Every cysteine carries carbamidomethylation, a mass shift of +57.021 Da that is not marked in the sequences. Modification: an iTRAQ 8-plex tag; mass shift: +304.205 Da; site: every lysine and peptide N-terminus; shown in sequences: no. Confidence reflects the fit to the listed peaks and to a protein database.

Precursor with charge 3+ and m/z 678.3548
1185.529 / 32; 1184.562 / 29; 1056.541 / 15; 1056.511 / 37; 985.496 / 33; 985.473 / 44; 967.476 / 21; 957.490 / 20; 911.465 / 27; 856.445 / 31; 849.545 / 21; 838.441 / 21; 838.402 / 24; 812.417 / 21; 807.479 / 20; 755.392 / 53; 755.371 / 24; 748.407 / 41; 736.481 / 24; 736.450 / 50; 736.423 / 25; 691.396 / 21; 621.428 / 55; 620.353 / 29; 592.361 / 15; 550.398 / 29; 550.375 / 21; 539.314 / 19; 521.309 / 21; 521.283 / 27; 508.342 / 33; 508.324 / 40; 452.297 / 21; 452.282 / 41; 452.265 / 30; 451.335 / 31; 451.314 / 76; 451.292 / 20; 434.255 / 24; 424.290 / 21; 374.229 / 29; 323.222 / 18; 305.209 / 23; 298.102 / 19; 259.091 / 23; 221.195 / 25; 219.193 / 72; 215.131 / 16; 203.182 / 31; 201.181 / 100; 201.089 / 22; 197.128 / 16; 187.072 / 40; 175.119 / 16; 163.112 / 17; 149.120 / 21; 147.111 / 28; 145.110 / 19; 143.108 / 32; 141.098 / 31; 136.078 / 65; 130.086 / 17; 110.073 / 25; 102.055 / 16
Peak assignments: 102.055 [immonium E], 424.290 [a1], 451.314 [y1], 452.282 [b1], 521.309 [b2-H2O], 539.314 [b2], 621.428 [y3], 755.392 [b4], 838.441 [b5-H2O], 856.445 [b5], 957.490 [a6], 967.476 [b6-H2O], 985.473 [b6], 1056.511 [b7]
Best match: FSTDTEAELNAVK
Estimated probability: 99%
Lower-ranked matches: none
Mods: only the fixed ones
Error: -25.2 ppm
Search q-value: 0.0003
Protein match: Formate--tetrahydrofolate ligase (Ahy_A09g041768, A0A445BDW2)
Protein's organism: Arachis hypogaea
Neutral mass: 2032.043 Da
Order taken from the database: T3-D4, E8-N10, A11-V12

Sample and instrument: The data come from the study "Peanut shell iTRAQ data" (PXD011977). This one is from Arachis hypogaea. The sample: run type: fraction series; material: shell; extract: high-pH reversed-phase peptide fraction; itraq channels: mixed treatment conditions. Enzyme used for proteolysis: trypsin. Instrument | TripleTOF 5600.